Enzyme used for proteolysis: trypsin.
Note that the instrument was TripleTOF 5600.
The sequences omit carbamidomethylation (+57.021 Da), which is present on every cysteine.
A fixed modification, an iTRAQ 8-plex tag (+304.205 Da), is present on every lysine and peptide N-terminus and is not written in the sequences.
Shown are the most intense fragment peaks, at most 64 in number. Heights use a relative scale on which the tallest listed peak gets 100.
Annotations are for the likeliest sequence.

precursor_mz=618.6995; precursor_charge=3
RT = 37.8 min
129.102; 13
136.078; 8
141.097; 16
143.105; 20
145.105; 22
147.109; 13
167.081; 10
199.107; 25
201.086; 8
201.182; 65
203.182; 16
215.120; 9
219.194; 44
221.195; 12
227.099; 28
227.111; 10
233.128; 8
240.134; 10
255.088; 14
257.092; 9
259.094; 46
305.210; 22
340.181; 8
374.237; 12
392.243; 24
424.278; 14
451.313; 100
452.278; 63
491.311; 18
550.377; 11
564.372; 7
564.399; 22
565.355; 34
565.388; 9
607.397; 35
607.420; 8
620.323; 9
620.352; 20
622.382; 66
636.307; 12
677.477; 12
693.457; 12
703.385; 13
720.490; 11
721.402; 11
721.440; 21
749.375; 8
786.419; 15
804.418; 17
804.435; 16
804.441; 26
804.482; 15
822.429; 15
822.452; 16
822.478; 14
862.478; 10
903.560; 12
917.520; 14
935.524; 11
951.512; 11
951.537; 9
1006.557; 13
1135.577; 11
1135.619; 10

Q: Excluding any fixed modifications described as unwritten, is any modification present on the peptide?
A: No modification to report.

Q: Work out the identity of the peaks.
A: intact tag = 305.210, PEL internal = 340.181, a1 = 424.278, y1 = 451.313, b1 = 452.278, y2 = 564.399, b2 = 565.355, b3 = 622.382, y3 = 677.477, a4 = 693.457, b4 = 721.440, b5-H2O = 804.482, b6 = 951.537

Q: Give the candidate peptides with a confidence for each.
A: FLGVTEPELLK
Probability correct: 99%
Lower-ranked matches: none found
Probably co-isolated: SVETTLAELGVK [z=3] - b2 = 491.311, b3 = 620.352, y4 = 720.490, b6 = 935.524, b7 = 1006.557